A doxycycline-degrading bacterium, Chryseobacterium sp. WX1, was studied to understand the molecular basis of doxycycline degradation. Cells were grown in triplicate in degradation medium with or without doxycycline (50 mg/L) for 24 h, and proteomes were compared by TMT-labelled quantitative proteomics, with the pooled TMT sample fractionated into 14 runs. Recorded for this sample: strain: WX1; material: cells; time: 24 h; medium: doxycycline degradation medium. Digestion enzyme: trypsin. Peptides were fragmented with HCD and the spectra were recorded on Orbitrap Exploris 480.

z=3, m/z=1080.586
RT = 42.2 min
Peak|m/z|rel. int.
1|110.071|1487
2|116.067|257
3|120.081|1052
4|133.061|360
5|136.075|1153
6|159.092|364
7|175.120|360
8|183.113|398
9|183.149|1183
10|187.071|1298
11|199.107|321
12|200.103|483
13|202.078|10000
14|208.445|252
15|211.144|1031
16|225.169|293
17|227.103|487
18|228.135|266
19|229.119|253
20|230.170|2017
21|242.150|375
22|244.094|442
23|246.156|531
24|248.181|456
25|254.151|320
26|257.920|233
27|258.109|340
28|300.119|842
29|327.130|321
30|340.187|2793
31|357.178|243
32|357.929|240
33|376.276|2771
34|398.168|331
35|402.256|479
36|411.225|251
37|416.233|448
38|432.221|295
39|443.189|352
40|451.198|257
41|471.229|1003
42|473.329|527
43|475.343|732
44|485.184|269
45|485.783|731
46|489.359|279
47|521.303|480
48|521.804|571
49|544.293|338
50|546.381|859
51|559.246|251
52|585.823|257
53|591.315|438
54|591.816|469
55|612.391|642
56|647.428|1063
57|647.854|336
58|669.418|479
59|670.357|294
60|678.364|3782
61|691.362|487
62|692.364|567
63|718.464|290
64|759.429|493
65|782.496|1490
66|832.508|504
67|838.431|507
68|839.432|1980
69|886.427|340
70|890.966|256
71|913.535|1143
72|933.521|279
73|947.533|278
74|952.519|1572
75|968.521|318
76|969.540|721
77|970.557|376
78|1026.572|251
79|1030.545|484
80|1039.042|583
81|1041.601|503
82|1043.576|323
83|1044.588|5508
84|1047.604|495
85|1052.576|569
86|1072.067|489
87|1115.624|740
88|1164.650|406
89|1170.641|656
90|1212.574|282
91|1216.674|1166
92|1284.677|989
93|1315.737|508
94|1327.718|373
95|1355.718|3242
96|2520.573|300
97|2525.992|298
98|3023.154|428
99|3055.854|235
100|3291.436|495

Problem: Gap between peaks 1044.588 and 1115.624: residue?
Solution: A gap of 71.036 fits alanine (A), residue mass 71.037.

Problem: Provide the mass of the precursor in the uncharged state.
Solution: The expression (m/z − 1.00728) × 3 evaluates to 3238.736 Da.

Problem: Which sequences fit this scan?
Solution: (tmt)-TAPIGIMGAENAPIEMVVTAPDNATAVK(tmt) [99%]

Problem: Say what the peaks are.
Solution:
230.170 cleaved tag
258.109 internal-GAE
327.130 internal-PDN
340.187 internal-PIE
376.276 y1
398.168 internal-APDN
402.256 b2
411.225 internal-APIE
471.229 internal-PIEM
475.343 y2
546.381 y3
612.391 b4
647.428 y4
669.418 b5
718.464 y5
782.496 b6
832.508 y6
913.535 b7
947.533 y7
969.540 y17-18^2+
970.557 b8
1026.572 y8-18
1041.601 b9
1044.588 y8
1115.624 y9
1170.641 b10
1216.674 y10
1284.677 b11
1315.737 y11
1327.718 a12
1355.718 b12

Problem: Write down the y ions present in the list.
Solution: y1, y2, y3, y4, y5, y6, y7, y8, y9, y10 and y11.

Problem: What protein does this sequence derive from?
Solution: Efflux RND transporter permease subunit (EU348_15835, A0A411DQD1, Chryseobacterium indologenes), residues 663 to 690; it is shared, with other genes numbering 5.